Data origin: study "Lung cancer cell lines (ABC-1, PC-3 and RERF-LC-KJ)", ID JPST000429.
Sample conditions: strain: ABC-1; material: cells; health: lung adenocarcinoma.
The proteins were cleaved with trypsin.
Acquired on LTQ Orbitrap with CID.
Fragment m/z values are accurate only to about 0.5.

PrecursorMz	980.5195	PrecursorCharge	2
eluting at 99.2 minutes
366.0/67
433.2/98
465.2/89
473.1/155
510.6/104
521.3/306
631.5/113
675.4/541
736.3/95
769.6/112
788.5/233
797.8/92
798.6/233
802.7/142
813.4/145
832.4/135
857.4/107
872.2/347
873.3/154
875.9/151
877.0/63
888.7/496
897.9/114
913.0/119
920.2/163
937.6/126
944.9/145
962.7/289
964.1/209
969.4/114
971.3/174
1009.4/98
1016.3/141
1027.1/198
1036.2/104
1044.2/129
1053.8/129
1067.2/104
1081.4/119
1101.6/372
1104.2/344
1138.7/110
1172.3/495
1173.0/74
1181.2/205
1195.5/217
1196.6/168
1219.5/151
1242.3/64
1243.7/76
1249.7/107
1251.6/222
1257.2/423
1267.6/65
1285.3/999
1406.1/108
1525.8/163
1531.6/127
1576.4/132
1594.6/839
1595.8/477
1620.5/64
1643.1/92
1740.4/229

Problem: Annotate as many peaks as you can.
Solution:
ion	m/z
y3 +SLF	366.0
y4 +V	465.2
y6 +PL	675.4
y7 +L	788.5
y11	1104.2
y15	1531.6
b11	1101.6
b12 +A	1172.3
b13 +L	1285.3
b16 +PLV	1594.6
b13-H2O	1267.6
precursor-H2O++	971.3

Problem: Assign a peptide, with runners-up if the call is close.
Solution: VTVEPQDSGTSALPLVSLF (near certain, 99%)

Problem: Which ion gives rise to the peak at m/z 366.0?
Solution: The identity of the m/z 366.0 peak is y3: the last 3 residues (SLF), charge 1+.